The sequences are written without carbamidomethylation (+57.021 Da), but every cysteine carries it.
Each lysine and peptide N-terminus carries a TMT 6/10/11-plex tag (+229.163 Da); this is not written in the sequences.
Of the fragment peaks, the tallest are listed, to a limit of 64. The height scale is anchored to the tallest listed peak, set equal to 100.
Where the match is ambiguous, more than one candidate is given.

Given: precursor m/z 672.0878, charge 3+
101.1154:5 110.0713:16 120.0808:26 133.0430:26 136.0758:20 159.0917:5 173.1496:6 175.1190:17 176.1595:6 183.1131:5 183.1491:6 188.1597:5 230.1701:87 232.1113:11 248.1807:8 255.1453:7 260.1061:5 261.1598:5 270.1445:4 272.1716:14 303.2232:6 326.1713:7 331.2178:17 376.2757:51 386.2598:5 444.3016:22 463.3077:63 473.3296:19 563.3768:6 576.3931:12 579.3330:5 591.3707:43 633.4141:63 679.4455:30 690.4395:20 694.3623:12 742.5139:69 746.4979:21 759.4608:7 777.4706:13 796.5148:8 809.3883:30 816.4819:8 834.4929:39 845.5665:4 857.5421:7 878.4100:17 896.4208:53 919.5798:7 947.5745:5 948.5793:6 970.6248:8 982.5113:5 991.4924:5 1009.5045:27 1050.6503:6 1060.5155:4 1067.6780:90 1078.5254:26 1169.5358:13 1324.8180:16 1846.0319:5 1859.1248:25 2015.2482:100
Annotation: 175.1190 y1 +R; 272.1716 y2 +P; 742.5139 y4 +IK; 857.5421 y5 +D; 970.6248 y6 +L; 1067.6780 y7 +P; 1324.8180 y10 +SGL; 331.2178 b1 +T; 444.3016 b2 +L; 591.3707 b3 +F; 690.4395 b4 +V; 777.4706 b5 +S; 834.4929 b6 +G; 947.5745 b7 +L; 255.1453 y2-NH3; 1050.6503 y7-NH3; 759.4608 b5-H2O; 816.4819 b6-H2O; 303.2232 a1; 563.3768 a3; 919.5798 a7; 326.1713 int. PLD; 796.5148 int. PLDIK; 120.0808 Imm-F; 230.1701 tag ion; 948.5793 b7 iso1
Match: TLFVSGLPLDIKPR (prob. 99%)
Modified residues: only the fixed ones
Molecular formula: C89[13C]8H162N20[15N]2O23
Monoisotopic mass: 2013.2392 Da
Bond coverage: 12 of 13
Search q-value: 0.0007
Taxon: Homo sapiens

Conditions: Sample origin: Homo sapiens. Digestion protease: trypsin. Instrument for these spectra: Q Exactive HF-X. These are deconvoluted peaks, so an ion of higher charge, the precursor included, can appear at its 1+ m/z.